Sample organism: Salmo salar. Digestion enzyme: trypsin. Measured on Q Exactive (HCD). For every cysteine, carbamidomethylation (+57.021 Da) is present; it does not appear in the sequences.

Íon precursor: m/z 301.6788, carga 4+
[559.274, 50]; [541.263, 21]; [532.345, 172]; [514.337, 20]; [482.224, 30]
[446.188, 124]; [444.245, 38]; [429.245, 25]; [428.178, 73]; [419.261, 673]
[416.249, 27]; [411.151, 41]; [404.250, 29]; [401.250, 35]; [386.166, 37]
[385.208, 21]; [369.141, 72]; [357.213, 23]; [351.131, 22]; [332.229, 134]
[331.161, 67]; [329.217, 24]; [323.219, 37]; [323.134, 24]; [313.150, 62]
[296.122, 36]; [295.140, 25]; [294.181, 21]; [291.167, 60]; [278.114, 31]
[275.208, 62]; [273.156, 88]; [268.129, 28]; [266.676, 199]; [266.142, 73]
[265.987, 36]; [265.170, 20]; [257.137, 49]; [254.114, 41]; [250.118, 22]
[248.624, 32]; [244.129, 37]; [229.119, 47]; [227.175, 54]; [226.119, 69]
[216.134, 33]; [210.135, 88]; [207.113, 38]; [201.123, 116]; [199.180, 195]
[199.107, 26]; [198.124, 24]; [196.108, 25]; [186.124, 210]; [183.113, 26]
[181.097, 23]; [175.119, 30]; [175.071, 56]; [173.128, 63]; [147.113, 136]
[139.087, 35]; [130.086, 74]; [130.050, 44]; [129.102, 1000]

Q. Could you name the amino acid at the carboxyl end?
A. K, lysine.

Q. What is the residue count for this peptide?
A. The peptide is 11 residues long.

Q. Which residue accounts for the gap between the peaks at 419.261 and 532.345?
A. Measured gap 113.084 versus residue mass 113.084: a match to leucine or isoleucine (L/I).

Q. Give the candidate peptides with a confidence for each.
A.
1. DSKDLLLSGKK: confident, 98%

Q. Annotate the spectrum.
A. 129.102 = y1-18, 130.086 = y1-17, 147.113 = y1, 173.128 = int(LS-28), 175.071 = a2, 183.113 = int(LS-18), 186.124 = int(GK), 198.124 = int(SK-18), 199.180 = int(LL-28), 201.123 = int(LS), 210.135 = y4^2+, 216.134 = int(SK), 227.175 = int(LL), 229.119 = int(DL), 244.129 = int(KD), 266.676 = y5^2+, 273.156 = int(SGK), 275.208 = y2, 313.150 = b3-18, 323.219 = y6^2+, 331.161 = b3, 332.229 = y3, 357.213 = int(KDL), 401.250 = y4-18, 419.261 = y4, 428.178 = b4-18, 444.245 = int(SKDL), 446.188 = b4, 514.337 = y5-18, 532.345 = y5, 541.263 = b5-18, 559.274 = b5

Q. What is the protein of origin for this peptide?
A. Albumin 1 (alb1, P21848), residues 540 to 550; number of other genes with the same peptide: 1.

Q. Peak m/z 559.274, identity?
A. The annotation at m/z 559.274 is b5, which stands for the first 5 residues (DSKDL), charge 1+.

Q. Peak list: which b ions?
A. b3, b4 and b5.

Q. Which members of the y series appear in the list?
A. y1, y2, y3, y4, y5 and y6.